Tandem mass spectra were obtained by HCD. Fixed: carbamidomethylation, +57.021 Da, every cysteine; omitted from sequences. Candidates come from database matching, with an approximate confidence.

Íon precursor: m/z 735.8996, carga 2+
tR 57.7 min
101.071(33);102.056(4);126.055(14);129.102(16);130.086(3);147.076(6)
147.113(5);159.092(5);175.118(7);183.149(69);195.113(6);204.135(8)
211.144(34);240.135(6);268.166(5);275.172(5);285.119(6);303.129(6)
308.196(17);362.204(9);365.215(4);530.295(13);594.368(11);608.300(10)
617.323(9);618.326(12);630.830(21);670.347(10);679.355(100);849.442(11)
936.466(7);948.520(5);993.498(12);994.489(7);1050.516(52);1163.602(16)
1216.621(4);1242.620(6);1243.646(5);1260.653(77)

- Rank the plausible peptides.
  LPPLGGSLGAGTSTSR
Confidence: almost certain, 99%
Other contenders: none found

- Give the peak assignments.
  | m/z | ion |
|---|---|
| 175.12 | y1 |
| 183.15 | a2 |
| 195.11 | internal-PP |
| 211.14 | b2 |
| 268.17 | internal-PLG |
| 308.20 | b3 |
| 608.30 | y6 |
| 630.83 | y14²⁺ |
| 670.35 | y15-H2O²⁺ |
| 679.36 | y15²⁺ |
| 849.44 | y9 |
| 936.47 | y10 |
| 993.50 | y11 |
| 1050.52 | y12 |
| 1163.60 | y13 |
| 1260.65 | y14 |

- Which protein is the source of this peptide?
  Mitochondrial import receptor subunit TOM40 homolog (TOMM40, O96008), residues 37 to 52.